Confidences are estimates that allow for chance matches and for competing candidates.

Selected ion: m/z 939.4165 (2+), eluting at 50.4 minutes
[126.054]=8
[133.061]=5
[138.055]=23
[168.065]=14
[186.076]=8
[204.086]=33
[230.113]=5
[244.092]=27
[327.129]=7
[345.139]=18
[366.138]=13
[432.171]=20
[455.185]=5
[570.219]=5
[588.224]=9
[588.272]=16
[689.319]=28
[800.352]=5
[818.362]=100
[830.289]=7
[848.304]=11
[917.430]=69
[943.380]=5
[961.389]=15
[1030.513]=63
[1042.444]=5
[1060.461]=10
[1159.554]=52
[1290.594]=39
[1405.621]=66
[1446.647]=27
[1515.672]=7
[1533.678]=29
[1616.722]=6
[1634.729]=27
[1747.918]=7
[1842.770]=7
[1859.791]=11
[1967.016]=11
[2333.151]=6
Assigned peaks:
432.171 y5
588.272 y6 +R
689.319 y7 +T
818.362 y8 +E
917.430 y9 +V
1030.513 y10 +L
1159.554 y11 +E
1290.594 y12 +M
1405.621 y13 +D
1533.678 y14 +Q
1634.729 y15 +T
244.092 b2 +DQ
345.139 b3 +T
588.224 b5 +QD
848.304 b7 +ME
961.389 b8 +L
1060.461 b9 +V
1446.647 b12 +ETR
800.352 y8-H2O
1515.672 y14-H2O
1616.722 y15-H2O
327.129 b3-H2O
455.185 b4-H2O
570.219 b5-H2O
830.289 b7-H2O
943.380 b8-H2O
1042.444 b9-H2O
230.113 int(QT)
Sequence: DQTQDMELVETRPSGDG (prob. 99%)
Modified residues: none
Calculated mass: 1876.8109 Da
Mass error: +4.0 ppm
Intensity explained: 82%
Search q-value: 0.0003
Measured neutral mass: 1876.818 Da
Order taken from the database: D1-Q2, P13-G17

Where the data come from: Organism of origin: Bos taurus. Protease treatment was omitted before the peptides were measured.